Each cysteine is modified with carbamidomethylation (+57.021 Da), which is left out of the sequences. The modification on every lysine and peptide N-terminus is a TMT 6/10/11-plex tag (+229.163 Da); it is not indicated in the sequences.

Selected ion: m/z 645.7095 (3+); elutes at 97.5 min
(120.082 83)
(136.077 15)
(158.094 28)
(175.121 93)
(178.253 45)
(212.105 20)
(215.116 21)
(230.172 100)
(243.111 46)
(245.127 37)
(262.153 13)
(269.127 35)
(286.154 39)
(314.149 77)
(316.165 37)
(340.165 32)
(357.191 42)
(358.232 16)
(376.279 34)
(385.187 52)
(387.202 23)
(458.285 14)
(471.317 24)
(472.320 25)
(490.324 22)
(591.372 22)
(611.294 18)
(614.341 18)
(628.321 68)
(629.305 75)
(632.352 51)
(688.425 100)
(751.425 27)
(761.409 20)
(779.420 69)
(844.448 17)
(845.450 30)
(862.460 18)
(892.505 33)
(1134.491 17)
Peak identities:
| m/z | ion |
|---|---|
| 376.28 | y(1) +K |
| 490.32 | y(2) +N |
| 591.37 | y(3) +T |
| 688.43 | y(4) +P |
| 458.29 | b(2) +ID |
| 632.35 | b(4) +SS |
| 779.42 | b(5) +F |
| 892.51 | b(6) +I |
| 614.34 | b(4)-H2O |
| 761.41 | b(5)-H2O |
| 751.43 | a(5) |
| 120.08 | imm(F) |
| 230.17 | cleaved tag |
Best match: IDSSFIQNIPTNK (very high)
Modified residues: only the fixed ones; Elemental formula: C81[13C]8H145N19[15N]2O26; Explained intensity: 38%; Protein match: Diguanylate cyclase/phosphodiesterase with PAS/PAC sensor(S) (Dhaf_4544, B8FWP7); Residues: 508-520; Taxon: Desulfitobacterium hafniense; Neutral mass: 1934.107 Da

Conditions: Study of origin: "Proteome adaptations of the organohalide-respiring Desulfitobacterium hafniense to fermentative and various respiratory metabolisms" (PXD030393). The sample was prepared from Desulfitobacterium hafniense DCB-2. Sample conditions: strain: DCB-2; material: cells; extract: OFF-Gel peptide fraction; fraction: 07. Protein cleavage by trypsin. Instrument: Orbitrap Fusion Lumos (fragmentation by HCD).